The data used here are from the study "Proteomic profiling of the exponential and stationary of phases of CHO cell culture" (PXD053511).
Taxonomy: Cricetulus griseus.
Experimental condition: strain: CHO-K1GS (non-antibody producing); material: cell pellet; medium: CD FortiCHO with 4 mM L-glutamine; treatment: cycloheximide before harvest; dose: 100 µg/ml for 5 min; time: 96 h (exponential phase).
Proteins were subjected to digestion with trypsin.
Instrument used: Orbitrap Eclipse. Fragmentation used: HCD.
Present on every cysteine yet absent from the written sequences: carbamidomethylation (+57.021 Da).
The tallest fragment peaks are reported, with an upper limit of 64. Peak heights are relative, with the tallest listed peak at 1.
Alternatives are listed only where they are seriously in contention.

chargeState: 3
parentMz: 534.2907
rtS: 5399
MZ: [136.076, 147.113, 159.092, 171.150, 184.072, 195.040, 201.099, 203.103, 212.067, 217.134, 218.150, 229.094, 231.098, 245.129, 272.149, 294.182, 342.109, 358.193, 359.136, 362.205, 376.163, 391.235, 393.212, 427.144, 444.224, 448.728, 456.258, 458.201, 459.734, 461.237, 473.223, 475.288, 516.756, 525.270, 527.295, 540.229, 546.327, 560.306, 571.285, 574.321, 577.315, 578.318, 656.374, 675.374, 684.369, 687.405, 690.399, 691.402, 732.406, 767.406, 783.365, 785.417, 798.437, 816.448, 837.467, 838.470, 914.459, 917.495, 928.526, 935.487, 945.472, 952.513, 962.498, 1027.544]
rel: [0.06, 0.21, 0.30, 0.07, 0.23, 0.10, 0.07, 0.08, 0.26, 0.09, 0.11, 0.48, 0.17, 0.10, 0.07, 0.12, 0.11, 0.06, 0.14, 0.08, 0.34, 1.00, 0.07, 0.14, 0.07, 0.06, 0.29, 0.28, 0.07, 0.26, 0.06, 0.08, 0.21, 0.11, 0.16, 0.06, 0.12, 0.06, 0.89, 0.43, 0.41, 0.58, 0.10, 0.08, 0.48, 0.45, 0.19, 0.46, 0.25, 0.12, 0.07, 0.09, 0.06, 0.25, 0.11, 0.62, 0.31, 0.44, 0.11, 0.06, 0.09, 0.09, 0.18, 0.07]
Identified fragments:
147.113 y1+
218.150 y2+
461.237 y4+
574.321 y5+
687.405 y6+
816.448 y7+
917.495 y8+
458.201 b4+
571.285 b5+
684.369 b6+
785.417 b7+
393.212 b7++
914.459 b8+
1027.544 b9+
798.437 y7-H2O+
767.406 b7-H2O+
448.728 b8-H2O++
656.374 a6+
Candidate: ARDDLITELLNEAK, secure
Molecular formula: C68H117N19O25
Error: +2.2 ppm
Intensity explained: 35%